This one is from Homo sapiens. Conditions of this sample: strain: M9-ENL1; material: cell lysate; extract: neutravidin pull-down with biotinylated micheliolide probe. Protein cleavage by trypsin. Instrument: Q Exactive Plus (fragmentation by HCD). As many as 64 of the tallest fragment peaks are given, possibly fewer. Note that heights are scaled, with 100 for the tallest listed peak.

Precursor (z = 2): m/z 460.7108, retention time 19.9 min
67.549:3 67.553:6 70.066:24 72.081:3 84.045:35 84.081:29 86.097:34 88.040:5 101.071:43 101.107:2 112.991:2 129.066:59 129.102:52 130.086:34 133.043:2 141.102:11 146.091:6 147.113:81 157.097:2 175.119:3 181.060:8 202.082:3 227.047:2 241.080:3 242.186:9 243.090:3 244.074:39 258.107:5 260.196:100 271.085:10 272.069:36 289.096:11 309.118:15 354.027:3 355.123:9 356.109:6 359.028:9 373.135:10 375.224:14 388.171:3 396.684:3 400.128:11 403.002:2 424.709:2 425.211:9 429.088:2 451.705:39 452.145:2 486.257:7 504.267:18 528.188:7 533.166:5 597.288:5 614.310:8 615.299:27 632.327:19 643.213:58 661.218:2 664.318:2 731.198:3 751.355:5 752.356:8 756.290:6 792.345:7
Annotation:
84.045  imm(E-H2O)
84.081  imm(K-NH3)
86.097  imm(L/I)
88.040  imm(D)
101.071  a1
101.107  imm(K)
129.102  y1-H2O
130.086  y1-NH3
133.043  imm(C(cam))
147.113  y1
241.080  b2-NH3
242.186  y2-H2O
258.107  b2
260.196  y2
289.096  internal-C(cam)Q
375.224  y3
388.171  y6-NH3++
396.684  y6++
400.128  b3-H2O
451.705  parent-H2O++
486.257  y4-NH3
528.188  b4-H2O
533.166  internal-EC(cam)QD
643.213  b5-H2O
661.218  b5
756.290  b6-H2O
792.345  y6
Proposed peptide: QEC(cam)QDLK 98%
Theoretical neutral mass: 919.4069 Da
Mass error: +0.1 ppm
Explained intensity: 61%
Bond coverage: 5 of 6
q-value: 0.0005
From protein: Centrosomal protein of 152 kDa (CEP152, O94986)
Precursor neutral mass: 919.407 Da